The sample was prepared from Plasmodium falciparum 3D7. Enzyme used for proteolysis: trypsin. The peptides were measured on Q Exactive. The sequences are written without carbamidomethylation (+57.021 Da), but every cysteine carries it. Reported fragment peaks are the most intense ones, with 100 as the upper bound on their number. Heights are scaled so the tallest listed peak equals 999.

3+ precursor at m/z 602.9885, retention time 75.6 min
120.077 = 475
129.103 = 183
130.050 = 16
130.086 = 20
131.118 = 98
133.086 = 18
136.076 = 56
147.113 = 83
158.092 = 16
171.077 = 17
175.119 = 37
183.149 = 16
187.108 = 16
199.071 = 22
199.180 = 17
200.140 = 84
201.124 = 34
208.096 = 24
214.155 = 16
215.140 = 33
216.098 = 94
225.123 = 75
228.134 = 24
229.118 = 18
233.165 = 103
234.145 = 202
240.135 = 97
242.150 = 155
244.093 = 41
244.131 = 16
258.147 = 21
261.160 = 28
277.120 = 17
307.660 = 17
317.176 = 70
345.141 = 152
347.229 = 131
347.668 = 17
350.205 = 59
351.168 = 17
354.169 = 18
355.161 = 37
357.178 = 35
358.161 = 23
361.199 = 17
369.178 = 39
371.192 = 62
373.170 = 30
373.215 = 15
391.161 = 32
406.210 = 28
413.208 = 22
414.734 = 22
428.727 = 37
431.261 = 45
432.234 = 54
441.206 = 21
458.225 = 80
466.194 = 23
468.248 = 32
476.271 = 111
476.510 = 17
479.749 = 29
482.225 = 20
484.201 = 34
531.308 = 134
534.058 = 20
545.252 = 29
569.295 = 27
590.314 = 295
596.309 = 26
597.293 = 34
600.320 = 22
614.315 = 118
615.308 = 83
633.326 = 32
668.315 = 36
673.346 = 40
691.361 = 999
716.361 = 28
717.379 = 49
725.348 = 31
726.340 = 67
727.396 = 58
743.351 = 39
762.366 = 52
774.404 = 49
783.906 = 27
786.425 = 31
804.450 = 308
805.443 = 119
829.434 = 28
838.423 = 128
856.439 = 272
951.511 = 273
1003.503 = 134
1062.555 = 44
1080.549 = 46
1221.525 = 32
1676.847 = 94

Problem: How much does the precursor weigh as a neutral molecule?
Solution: 1805.944 Da, found by subtracting 1.00728 from the m/z and multiplying the difference by 3.

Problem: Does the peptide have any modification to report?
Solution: None to report.

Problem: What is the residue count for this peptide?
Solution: 15 residues.

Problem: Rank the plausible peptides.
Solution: {"IQEKDIEFLTNELSK": "99%"}

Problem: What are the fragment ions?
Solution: 147.11 y1 | 234.15 y2 | 347.23 y3 | 476.27 y4 | 590.31 y5 | 691.36 y6 | 804.45 y7 | 951.51 y8 | 1080.55 y9 | 242.15 b2 | 371.19 b3 | 614.32 b5 | 307.66 b5(2+) | 727.40 b6 | 856.44 b7 | 428.73 b7(2+) | 1003.50 b8 | 129.10 y1-H2O | 130.09 y1-NH3 | 673.35 y6-H2O | 786.43 y7-H2O | 1062.56 y9-H2O | 774.40 y13-H2O(2+) | 1676.85 y14-NH3 | 225.12 b2-NH3 | 354.17 b3-NH3 | 596.31 b5-H2O | 597.29 b5-NH3 | 838.42 b7-H2O | 600.32 b10-H2O(2+) | 214.16 a2 | 201.12 internal LS | 215.14 internal LT | 216.10 internal TN | 229.12 internal DI | 233.17 internal FL-CO | 244.09 internal NE | 244.13 internal KD | 261.16 internal FL | 277.12 internal EF | 345.14 internal TNE | 355.16 internal EKD-H2O | 357.18 internal NEL | 358.16 internal DIE | 373.17 internal EKD | 458.23 internal LTNE

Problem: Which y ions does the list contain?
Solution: y1, y2, y3, y4, y5, y6, y7, y8 and y9.